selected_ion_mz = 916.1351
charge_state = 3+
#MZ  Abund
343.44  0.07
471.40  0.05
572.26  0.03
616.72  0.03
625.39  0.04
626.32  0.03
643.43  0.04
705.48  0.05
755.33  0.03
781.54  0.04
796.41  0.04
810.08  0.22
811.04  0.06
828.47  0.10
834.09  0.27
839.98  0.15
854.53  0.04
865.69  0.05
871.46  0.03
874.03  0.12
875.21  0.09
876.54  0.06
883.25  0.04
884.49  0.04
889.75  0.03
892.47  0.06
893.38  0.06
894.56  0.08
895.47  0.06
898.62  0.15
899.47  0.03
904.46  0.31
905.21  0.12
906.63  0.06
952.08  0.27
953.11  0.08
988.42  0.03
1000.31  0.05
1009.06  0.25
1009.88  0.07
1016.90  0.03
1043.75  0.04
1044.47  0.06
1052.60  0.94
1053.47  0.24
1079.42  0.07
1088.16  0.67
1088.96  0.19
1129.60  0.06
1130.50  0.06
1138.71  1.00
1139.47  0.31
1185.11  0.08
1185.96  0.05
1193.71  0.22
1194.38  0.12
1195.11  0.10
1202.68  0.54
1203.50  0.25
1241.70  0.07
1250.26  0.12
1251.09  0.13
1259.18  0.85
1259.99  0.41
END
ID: TQLQTASNGVQGSGWGWLGINSQTKK (0.99)
Molecular formula: C119H188N36O39; Theoretical neutral mass: 2745.3834 Da; Error: +0.0 ppm; Bonds covered: 11 of 25; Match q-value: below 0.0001; Precursor neutral mass: 2745.383 Da; Residues whose order the peaks leave open: T1-Q2, G9-V10, S13-I20, N21-K26
Assigned peaks: 471.40 (b4); 572.26 (b5); 625.39 (b6-H2O); 643.43 (b6); 705.48 (y6); 781.54 (y14^2+); 810.08 (y15^2+); 839.98 (y24^3+); 874.03 (y16^2+); 952.08 (y18^2+); 1009.06 (y19^2+); 1052.60 (y20^2+); 1088.16 (y21^2+); 1138.71 (y22^2+); 1193.71 (y23-H2O^2+); 1202.68 (y23^2+); 1250.26 (y24-H2O^2+); 1259.18 (y24^2+)

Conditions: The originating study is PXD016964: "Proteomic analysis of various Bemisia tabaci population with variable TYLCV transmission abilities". Species sampled: Bemisia tabaci. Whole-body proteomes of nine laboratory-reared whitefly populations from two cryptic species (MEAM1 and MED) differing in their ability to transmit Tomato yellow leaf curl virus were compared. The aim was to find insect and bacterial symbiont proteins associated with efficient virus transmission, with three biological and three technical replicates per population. Sample details: material: whole adult insects; medium: cotton seedlings. Proteolytic enzyme: trypsin. Acquisition instrument: LTQ Orbitrap Velos. Fragments were measured at unit resolution, so match them within 0.5 m/z.